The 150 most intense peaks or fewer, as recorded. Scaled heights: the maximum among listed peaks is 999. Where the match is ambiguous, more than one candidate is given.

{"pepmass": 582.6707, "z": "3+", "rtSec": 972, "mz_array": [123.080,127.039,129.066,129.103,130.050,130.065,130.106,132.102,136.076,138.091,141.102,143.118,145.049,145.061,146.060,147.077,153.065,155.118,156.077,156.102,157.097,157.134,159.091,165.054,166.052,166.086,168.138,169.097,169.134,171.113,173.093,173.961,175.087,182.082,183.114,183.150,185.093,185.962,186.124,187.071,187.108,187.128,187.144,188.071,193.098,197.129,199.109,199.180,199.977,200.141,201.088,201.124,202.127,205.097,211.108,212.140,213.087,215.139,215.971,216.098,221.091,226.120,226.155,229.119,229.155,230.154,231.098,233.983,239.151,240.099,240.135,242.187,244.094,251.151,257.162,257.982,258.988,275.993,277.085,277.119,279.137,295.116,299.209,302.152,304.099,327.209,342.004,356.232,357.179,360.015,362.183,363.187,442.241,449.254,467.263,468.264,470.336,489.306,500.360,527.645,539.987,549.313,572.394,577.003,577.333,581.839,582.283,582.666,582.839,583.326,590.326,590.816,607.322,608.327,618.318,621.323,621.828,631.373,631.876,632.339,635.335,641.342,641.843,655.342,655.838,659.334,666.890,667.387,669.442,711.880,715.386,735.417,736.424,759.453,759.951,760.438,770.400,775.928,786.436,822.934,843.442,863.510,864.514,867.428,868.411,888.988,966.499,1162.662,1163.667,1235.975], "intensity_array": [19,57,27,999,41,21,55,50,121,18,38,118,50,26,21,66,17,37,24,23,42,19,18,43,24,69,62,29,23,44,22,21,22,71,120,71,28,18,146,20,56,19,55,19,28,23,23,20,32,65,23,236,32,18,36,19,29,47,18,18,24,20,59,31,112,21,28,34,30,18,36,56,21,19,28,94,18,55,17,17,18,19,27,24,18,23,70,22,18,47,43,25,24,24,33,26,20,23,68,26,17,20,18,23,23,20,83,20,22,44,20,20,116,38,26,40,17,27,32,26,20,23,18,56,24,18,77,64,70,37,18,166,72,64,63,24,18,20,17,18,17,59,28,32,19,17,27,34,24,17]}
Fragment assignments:
166.086 → y1+ +F
607.322 → y5+
735.417 → y6+ +K
863.510 → y7+ +K
1162.662 → y10+ +GEI
631.373 → y11++ +V
666.890 → y12++ +A
759.453 → y14++ +GK
229.119 → b2+ +EV
770.400 → b8+
442.241 → b9++ +I
277.119 → y2-H2O+
211.108 → b2-H2O+
199.109 → b4-NH3++
467.263 → b5-H2O+
201.124 → a2+
577.003 → precursor-NH3+++
582.666 → precursor+++
202.127 → a2+ isotope
577.333 → precursor-NH3+++ isotope
608.327 → y5+ isotope
631.876 → y11++ isotope
667.387 → y12++ isotope
736.424 → y6+ isotope
759.951 → y14++ isotope
864.514 → y7+ isotope
1163.667 → y10+ isotope
Assignment: EVGKAVGEIKKGRVEF
Certainty: 99%
Lower-ranked matches: -
Modifications: none
Molecular formula: C78H132N22O23
Share of listed intensity explained: 22%
Protein match: Large ribosomal subunit protein uL1 (rplA, A0A0K2G9K8)
Position in protein: 144-159
Measured neutral mass: 1744.990 Da

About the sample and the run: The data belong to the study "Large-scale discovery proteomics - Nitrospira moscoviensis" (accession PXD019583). Biological source: Nitrospira moscoviensis. Conditions of this sample: strain: M-1; genome: NZ_CP011801.1; material: cells; medium: NOB mineral salts medium with nitrite; setting: membrane bioreactor, steady state; extract: membrane protein fraction (DDM solubilised). The enzyme used for digestion was chymotrypsin. Spectra from Q Exactive.